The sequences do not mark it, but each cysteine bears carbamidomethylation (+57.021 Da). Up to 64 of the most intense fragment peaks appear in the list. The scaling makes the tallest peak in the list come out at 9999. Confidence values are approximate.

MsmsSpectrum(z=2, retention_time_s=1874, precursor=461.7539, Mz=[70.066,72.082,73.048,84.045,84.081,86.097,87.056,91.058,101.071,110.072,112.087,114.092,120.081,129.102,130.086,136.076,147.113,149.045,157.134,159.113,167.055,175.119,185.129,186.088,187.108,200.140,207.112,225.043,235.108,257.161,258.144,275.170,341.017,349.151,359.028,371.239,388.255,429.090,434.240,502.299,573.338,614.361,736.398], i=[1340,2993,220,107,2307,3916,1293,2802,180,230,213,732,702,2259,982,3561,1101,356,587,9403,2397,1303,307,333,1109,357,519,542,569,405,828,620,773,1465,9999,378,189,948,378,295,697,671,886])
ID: SVYANIQK (firm)
Modified residues: none; Formula: C41H67N11O13; Calculated mass: 921.4920 Da; Error: +1.4 ppm; Backbone bonds with an ion: 6 of 7; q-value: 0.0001; Stretches of unproven order: S1-V2
Annotated peaks: 72.082: Imm-V, 84.045: Imm-Q-NH3, 84.081: Imm-K-NH3, 86.097: Imm-L/I, 87.056: Imm-N, 101.071: Imm-Q, 129.102: y1-H2O, 130.086: y1-NH3, 136.076: Imm-Y, 147.113: y1, 159.113: a2, 186.088: int. AN, 187.108: b2, 207.112: int. YA-CO, 235.108: int. YA, 257.161: y2-H2O, 258.144: y2-NH3, 275.170: y2, 349.151: int. YAN, 388.255: y3, 502.299: y4, 573.338: y5, 736.398: y6

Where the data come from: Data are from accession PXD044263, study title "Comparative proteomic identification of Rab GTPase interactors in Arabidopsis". Sample from Arabidopsis thaliana. The protease here was trypsin. The measurements were made on Q Exactive.